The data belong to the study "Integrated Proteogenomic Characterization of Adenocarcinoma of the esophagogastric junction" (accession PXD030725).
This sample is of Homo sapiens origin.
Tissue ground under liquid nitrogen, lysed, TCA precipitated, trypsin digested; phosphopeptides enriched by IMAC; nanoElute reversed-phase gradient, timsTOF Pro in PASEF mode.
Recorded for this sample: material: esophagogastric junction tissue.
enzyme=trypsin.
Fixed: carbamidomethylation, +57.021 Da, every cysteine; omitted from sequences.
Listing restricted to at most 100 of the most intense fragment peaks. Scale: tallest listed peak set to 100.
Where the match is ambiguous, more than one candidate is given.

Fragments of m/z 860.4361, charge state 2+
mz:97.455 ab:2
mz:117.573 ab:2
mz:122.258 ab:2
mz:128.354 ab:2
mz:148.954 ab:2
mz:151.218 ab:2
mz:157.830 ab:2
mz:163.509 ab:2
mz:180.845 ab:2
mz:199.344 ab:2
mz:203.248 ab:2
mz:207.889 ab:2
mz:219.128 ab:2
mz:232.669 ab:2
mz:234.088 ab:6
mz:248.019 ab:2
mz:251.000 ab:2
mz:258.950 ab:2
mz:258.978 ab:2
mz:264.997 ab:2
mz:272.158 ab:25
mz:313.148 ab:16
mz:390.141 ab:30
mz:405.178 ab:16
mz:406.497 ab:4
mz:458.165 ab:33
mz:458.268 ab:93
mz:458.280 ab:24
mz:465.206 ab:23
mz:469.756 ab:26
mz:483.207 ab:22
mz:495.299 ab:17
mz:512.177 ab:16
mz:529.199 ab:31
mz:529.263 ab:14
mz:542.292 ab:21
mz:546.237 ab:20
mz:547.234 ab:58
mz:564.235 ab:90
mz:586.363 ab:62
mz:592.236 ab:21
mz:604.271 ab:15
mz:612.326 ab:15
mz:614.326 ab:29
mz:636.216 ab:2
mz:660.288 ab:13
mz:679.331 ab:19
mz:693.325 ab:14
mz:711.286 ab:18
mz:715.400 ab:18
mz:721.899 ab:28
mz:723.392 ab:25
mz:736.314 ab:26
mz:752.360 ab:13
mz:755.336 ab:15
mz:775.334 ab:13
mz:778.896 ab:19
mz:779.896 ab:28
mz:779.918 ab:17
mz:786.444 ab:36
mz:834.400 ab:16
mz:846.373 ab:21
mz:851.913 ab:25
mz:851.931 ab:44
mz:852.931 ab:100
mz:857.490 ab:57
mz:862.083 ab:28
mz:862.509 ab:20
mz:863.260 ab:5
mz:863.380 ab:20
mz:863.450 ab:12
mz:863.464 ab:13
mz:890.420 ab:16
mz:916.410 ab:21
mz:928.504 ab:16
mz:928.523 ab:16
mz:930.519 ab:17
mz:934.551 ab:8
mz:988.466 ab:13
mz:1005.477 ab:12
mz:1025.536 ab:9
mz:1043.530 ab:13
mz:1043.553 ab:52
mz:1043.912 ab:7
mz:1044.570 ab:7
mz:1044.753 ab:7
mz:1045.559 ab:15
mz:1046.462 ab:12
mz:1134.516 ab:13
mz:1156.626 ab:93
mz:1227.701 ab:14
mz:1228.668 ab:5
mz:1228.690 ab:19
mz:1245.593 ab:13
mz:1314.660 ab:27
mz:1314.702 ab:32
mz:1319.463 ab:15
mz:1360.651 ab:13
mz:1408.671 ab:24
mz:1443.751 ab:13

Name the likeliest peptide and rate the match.
YNQSAIDAAAEKPSVR
How sure: 0.99
Other candidates: none

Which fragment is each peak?
y4 458.268 | y5 586.363 | y6 715.400 | y7 786.444 | y8 857.490 | y9 928.523 | y10 1043.553 | y11 1156.626 | y12++ 614.326 | y13 1314.702 | y15++ 778.896 | b5 564.235 | b8 863.380 | b10 1005.477 | b11 1134.516 | y10-H2O 1025.536 | b5-H2O 546.237 | b6-NH3 660.288 | b7-NH3 775.334 | b8-NH3 846.373 | b9-H2O 916.410 | b12-NH3 1245.593 | p-NH3++ 851.931 | int SAI 272.158

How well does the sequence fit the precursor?
Theoretical m/z 860.4367; mass error -0.6 ppm.

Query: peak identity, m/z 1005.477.
You are looking at b10 at m/z 1005.477, which corresponds to the first 10 residues (YNQSAIDAAA), charge 1+.

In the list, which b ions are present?
b5, b8, b10 and b11.

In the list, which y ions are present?
y4, y5, y6, y7, y8, y9, y10, y11, y12, y13 and y15.